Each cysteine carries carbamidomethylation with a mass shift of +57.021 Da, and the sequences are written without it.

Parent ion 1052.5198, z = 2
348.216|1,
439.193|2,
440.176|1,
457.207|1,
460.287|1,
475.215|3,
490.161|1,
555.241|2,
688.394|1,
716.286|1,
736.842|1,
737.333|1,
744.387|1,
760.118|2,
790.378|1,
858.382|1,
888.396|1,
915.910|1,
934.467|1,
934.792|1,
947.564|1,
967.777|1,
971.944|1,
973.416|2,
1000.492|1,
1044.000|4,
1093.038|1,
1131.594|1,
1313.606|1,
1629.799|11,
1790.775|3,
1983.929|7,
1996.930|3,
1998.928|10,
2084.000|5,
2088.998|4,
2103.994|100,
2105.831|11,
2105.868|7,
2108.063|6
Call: SQTASPGQTN(+0.98)GEGSLEVLATR
Match confidence: moderate, 80%
Not ruled out: none in contention
Precursor neutral mass: 2103.025 Da
Ion assignments: y4 (460.287); y6 (688.394); y11 (1131.594); y16 (1629.799); b5 (475.215); b9 (858.382); b10 (973.416); b5-H2O (457.207); b6-NH3 (555.241); p-NH3²⁺ (1044.000); p (2103.994)

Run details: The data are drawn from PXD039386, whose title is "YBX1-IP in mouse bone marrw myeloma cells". This one is from Mus musculus. Sample details: material: bone marrow myeloma cells; treatment: immunoprecipitation with anti-YBX1 antibody; extract: YBX1 immunoprecipitate, in-gel trypsin digest. Protease used: trypsin. Which instrument and fragmentation? Q Exactive HF and CID.